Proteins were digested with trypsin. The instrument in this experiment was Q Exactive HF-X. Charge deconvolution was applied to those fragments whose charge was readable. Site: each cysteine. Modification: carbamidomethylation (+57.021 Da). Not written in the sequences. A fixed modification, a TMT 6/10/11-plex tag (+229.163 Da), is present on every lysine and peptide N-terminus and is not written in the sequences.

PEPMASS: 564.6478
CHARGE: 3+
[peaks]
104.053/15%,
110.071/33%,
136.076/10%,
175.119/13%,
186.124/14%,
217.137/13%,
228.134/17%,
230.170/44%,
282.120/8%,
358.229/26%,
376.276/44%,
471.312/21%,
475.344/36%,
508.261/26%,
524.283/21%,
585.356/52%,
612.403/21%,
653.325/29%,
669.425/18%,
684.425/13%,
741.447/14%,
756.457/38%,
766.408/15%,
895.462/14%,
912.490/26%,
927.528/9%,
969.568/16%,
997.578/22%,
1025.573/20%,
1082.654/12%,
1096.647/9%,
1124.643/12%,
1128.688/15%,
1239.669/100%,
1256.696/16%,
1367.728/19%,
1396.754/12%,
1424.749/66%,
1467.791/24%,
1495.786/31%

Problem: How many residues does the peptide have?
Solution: The peptide is 13 residues long.

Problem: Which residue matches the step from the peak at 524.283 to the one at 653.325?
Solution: A gap of 129.042 fits glutamate (E), residue mass 129.043.

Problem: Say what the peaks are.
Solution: y1 175.12, y4 524.28, y5 653.33, y6 766.41, b1 358.23, b2 471.31, b3 585.36, b4 684.43, b5 741.45, immonium Y 136.08, intact tag 230.17

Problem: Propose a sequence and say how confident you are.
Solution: QINVGNALEYVSR
How sure: 99%

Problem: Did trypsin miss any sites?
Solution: Zero.

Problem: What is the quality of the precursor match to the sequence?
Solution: Calculation gives m/z 564.6475, hence an error of +0.6 ppm.

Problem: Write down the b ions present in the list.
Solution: b1, b2, b3, b4 and b5.

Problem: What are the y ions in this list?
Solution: y1, y4, y5 and y6.